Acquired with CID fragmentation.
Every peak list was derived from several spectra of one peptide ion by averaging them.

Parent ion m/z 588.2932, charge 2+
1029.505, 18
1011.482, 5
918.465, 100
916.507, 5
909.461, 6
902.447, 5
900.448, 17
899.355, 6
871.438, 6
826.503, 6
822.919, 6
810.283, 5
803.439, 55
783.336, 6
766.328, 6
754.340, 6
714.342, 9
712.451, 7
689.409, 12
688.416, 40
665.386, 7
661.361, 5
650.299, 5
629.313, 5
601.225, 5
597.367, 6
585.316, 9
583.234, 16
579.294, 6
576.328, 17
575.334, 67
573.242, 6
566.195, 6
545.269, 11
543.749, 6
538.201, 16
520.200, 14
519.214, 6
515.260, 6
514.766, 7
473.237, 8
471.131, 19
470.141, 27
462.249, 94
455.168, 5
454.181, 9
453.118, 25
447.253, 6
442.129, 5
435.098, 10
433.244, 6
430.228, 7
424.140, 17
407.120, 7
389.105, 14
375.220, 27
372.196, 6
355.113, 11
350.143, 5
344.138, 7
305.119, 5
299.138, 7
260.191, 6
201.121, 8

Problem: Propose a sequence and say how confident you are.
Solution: EQDDLLSDLK
P(correct): 99%

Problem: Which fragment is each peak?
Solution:
ion	m/z
int(LS)	201.121
y2	260.191
int(DDL)	344.138
b3-H2O	355.113
y3	375.220
y4	462.249
b4-H2O	470.141
b4-NH3	471.131
y9-H2O++	514.766
y9-NH3++	515.260
y5	575.334
y5 M+1	576.328
b5-H2O	583.234
y6	688.416
y6 M+1	689.409
b7-H2O	783.336
y7	803.439
b8-NH3	899.355
y8-H2O	900.448
y8	918.465
y9-NH3	1029.505